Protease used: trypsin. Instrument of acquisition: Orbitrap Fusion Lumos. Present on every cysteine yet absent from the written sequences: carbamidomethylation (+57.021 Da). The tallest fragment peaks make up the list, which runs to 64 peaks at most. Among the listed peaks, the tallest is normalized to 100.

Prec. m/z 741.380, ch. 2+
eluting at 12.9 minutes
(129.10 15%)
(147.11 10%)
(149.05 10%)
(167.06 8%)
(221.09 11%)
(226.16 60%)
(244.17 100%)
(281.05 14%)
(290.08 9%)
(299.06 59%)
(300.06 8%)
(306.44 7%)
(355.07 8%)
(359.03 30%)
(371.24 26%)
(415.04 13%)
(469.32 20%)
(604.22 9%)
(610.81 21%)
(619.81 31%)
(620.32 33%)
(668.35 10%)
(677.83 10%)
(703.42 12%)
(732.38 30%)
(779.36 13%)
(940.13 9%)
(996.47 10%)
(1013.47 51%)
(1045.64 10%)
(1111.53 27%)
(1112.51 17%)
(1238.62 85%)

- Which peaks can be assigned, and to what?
  147.11 y1, 244.17 y2, 469.32 y4, 703.42 y6, 1045.64 y9, 290.08 b2, 779.36 b6, 1013.47 b8, 1238.62 b10, 619.81 b10(2+), 129.10 y1-H2O, 226.16 y2-H2O, 668.35 y11-NH3(2+), 610.81 b10-H2O(2+), 732.38 precursor-H2O(2+), 620.32 b10(2+) M+1

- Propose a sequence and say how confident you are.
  {"ECFVSRPHPKPK": "90%"}

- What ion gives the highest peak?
  Ion: y2. m/z: 244.17. Corresponds to the last 2 residues (PK), charge 1+.

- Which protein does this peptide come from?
  Antiviral innate immune response receptor RIG-I (RIGI, O95786), residues 840 to 851.